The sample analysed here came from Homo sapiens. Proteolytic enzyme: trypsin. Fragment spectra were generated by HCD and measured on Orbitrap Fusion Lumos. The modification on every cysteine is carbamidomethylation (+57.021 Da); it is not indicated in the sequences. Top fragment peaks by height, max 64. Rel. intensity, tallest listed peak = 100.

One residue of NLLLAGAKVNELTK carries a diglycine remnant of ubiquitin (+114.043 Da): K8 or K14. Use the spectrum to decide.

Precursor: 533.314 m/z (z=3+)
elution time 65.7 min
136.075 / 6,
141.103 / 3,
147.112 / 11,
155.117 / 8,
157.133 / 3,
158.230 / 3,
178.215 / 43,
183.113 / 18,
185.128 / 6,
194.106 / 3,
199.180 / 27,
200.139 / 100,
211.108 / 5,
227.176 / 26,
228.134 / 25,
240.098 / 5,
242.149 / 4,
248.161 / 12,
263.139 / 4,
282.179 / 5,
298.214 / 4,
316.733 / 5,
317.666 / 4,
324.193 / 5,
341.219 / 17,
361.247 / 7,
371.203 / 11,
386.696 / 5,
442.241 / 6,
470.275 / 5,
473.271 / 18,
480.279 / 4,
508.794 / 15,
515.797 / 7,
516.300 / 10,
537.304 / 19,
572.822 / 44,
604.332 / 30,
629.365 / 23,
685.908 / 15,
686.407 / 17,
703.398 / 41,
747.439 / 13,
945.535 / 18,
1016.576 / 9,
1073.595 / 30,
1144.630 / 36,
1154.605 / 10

The fragment evidence, y1 at 147.112, y2 at 248.161 and y6 at 703.398, agrees with K8 but not with K14. The residue carrying it is K8: NLLLAGAK[GG]VNELTK.

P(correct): 0.99
Peak labels: [(147.112, "y1"), (157.133, "LA-CO internal"), (185.128, "LA internal"), (199.180, "LL-CO internal"), (200.139, "a2"), (211.108, "b2-NH3"), (227.176, "LL internal"), (228.134, "b2"), (242.149, "LAG internal"), (248.161, "y2"), (298.214, "LLA internal"), (324.193, "b3-NH3"), (341.219, "b3"), (361.247, "y3"), (371.203, "GAK[GG] internal"), (442.241, "AGAK[GG] internal"), (470.275, "GAK[GG]V internal"), (473.271, "y7^2"), (508.794, "y8^2"), (537.304, "y9^2"), (572.822, "y10^2"), (604.332, "y5"), (629.365, "y11^2"), (685.908, "y12^2"), (686.407, "y12^2+i"), (703.398, "y6"), (945.535, "y7"), (1016.576, "y8"), (1073.595, "y9"), (1144.630, "y10")]